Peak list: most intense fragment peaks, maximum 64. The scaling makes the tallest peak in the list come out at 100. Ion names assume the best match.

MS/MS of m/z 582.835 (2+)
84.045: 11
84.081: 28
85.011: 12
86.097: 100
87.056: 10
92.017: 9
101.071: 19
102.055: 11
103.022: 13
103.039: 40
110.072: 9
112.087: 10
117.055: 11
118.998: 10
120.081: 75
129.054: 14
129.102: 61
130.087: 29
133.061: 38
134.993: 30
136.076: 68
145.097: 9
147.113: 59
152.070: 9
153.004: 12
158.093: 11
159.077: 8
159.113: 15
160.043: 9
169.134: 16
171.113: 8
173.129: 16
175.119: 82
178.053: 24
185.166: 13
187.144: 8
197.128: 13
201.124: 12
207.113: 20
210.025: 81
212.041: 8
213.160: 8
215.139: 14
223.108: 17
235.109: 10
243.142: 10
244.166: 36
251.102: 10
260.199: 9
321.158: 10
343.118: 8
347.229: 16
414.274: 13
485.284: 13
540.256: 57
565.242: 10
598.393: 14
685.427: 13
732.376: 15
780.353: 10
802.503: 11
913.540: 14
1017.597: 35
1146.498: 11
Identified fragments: 84.045 = immonium Q-NH3, 84.081 = immonium K-NH3, 86.097 = immonium L/I, 101.071 = immonium Q, 120.081 = immonium F, 129.102 = y1-H2O, 130.087 = y1-NH3, 147.113 = y1, 207.113 = a2, 235.109 = b2, 260.199 = y2, 347.229 = y3, 802.503 = y7, 913.540 = y8-NH3, 1017.597 = y9
Proposed sequence: FSQDKIVSIK (very high)
Modified residues: none | Matched intensity: 35% | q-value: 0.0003 | Source protein: Histidine biosynthesis trifunctional protein (HIS4, P00815) | Location: 119-128 | Taxon: Saccharomyces cerevisiae

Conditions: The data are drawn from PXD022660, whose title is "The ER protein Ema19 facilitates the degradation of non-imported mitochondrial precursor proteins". The study's record names Chlamydomonas reinhardtii and Saccharomyces cerevisiae. Conditions of this sample: material: cell lysate; medium: full medium with 2% glucose; extract: GFP-Trap co-immunoprecipitation, on-bead tryptic digest. The protease used was trypsin. Instrument of acquisition: Q Exactive HF. Peaks come from MaxQuant's processed lists, in which most multiply charged fragments are given as 1+.